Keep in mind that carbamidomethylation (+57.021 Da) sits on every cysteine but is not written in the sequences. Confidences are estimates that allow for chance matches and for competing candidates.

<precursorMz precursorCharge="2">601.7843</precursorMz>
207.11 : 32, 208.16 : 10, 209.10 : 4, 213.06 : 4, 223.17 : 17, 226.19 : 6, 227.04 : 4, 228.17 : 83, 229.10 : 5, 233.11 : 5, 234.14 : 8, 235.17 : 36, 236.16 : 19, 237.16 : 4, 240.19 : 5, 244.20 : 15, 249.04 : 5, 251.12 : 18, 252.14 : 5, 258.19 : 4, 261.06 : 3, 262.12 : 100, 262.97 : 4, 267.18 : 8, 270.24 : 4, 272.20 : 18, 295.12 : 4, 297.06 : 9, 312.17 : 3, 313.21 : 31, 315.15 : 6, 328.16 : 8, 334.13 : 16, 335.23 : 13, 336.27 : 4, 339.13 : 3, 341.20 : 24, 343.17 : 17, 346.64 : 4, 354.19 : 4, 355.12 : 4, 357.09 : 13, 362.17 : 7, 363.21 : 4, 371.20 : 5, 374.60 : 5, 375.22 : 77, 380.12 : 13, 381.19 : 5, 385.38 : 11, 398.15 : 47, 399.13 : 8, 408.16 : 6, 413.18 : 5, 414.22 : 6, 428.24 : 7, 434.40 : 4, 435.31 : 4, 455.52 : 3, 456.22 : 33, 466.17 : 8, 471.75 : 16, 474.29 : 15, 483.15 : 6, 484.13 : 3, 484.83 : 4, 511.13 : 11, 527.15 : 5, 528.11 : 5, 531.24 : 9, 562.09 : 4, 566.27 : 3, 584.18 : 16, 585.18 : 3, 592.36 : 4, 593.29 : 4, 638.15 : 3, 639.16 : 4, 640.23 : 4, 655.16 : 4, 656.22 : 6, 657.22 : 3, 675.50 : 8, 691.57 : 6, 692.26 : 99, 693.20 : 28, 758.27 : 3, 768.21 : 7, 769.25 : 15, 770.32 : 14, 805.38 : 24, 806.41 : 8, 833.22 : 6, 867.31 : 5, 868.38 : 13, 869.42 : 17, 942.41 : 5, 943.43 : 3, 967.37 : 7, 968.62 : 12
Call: MEHLPEQYR (85%); or another sequence or form (15%)
Mods: none
Source protein: Uncharacterized aminotransferase YcbU (ycbU, P42253)
Residues: 1-9
Species: Bacillus subtilis
Measured neutral mass: 1201.554 Da
Order not shown by the fragments: M1-E2, P5-E6, Q7-R9
Assigned peaks: a2 at 233.11 | b2 at 261.06 | b3-H2O at 380.12 | b3 at 398.15 | b3 13C at 399.13 | y3 at 466.17 | y7²⁺ at 471.75 | b4 at 511.13 | y5 at 692.26 | y5 13C at 693.20 | y6 at 805.38 | y6 13C at 806.41 | y7 at 942.41 | y7 13C at 943.43

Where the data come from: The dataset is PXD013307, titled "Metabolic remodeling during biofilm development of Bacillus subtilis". The sample derives from Bacillus subtilis subsp. subtilis NCIB 3610 = ATCC 6051 = DSM 10. Sample conditions: strain: NCIB 3610; material: pellicle biofilm cells; time: 28 h. Cleaved with trypsin. Precursors were fragmented using HCD. Fragment masses are of low resolution, good to about 0.5 m/z.